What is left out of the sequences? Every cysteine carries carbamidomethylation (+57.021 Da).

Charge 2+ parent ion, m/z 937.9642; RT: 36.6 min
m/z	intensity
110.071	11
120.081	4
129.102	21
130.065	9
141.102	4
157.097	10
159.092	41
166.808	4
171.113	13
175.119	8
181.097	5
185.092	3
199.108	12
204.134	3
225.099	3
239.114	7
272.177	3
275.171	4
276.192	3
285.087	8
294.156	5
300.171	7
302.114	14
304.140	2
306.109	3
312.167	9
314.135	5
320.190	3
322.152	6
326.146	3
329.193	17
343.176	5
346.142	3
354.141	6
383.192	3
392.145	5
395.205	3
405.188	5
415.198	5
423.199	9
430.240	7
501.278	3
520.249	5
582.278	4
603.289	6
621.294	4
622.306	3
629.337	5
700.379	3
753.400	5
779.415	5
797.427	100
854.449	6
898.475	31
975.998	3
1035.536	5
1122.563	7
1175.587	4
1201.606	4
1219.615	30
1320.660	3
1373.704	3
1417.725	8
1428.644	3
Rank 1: [Carbamyl]-IWDPTPSHTPAGAATPGR
Estimated probability: 99%
Modified residues: carbamylation on the N-terminus; Calculated mass: 1873.9071 Da; Cleavages seen: 15 of 17; Source protein: Splicing factor 3B subunit 1 (SF3B1, O75533); Location: 253-270; Precursor neutral mass: 1873.914 Da; Order taken from the database: G12-A13, P16-G17
Fragment annotation: 175.119: y1, 329.193: y3, 430.240: y4, 501.278: y5, 629.337: y7, 700.379: y8, 797.427: y9, 898.475: y10, 1035.536: y11, 1122.563: y12, 1219.615: y13, 1320.660: y14, 1417.725: y15, 157.097: b1, 343.176: b2, 312.167: y3-NH3, 779.415: y9-H2O, 1201.606: y13-H2O, 129.102: a1, 171.113: internal-PT-CO, 181.097: internal-PT-H2O, 185.092: internal-PS, 199.108: internal-PT, 225.099: internal-SH, 239.114: internal-HT, 302.114: internal-WD, 304.140: internal-PSH-H2O, 314.135: internal-DPT, 322.152: internal-PSH, 326.146: internal-SHT, 383.192: internal-PTPS, 423.199: internal-TPSH, 520.249: internal-PTPSH, 110.071: immonium H, 159.092: immonium W

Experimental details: The sample was sourced from Homo sapiens. The sample: clinical group: histologically normal; time: adult; material: CD4+ T cells; extract: basic reversed-phase peptide fractionation; method: basic reversed-phase fractionation, LTQ Orbitrap Velos; fraction: 10. The proteins were cleaved with trypsin. Peptide fragmentation: HCD.